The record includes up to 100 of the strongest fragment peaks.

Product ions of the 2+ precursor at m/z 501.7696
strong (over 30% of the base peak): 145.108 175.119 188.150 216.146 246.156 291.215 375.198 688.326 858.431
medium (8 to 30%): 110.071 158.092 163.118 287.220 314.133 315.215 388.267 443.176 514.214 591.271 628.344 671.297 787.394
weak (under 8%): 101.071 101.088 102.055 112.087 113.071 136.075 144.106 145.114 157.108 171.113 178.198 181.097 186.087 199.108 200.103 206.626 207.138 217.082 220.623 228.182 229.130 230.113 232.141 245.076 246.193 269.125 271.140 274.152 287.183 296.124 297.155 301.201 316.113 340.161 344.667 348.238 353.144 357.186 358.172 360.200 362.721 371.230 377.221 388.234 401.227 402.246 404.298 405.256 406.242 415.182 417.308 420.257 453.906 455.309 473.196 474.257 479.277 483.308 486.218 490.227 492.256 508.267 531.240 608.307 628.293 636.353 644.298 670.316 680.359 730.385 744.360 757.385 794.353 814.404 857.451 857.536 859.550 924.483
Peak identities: 175.119 y1 +R, 246.156 y2 +A, 375.198 y3 +E, 490.227 y4 +D, 591.271 y5 +T, 688.326 y6 +P, 344.667 y6++, 787.394 y7 +V, 216.146 b1 +(+144.10)-A, 315.215 b2 +V, 628.344 b5 +PTD, 757.385 b6 +E, 157.108 y1-H2O, 158.092 y1-NH3, 229.130 y2-NH3, 357.186 y3-H2O, 358.172 y3-NH3, 473.196 y4-NH3, 670.316 y6-H2O, 671.297 y6-NH3, 188.150 a1, 287.220 a2, 171.113 internal-PT-CO, 181.097 internal-PT-H2O, 199.108 internal-PT, 217.082 internal-TD, 245.076 internal-DE, 296.124 internal-PTD-H2O, 314.133 internal-PTD, 316.113 internal-DEA, 443.176 internal-PTDE, 514.214 internal-PTDEA, 102.055 immonium E, 112.087 immonium R-NH3, 145.108 cleaved tag
Best hit: (+144.10)-AVPTDEAR [very high]
PTMs: an iTRAQ 4-plex tag on the N-terminus | Elemental formula: C39[13C]3H71N12[15N]O15 | Theoretical neutral mass: 1001.5264 Da | Mass error: -1.7 ppm | Backbone bonds with an ion: 7 of 7 | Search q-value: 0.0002

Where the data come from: Organism of origin: Mus musculus. The protease used was trypsin. Instrument | Q Exactive.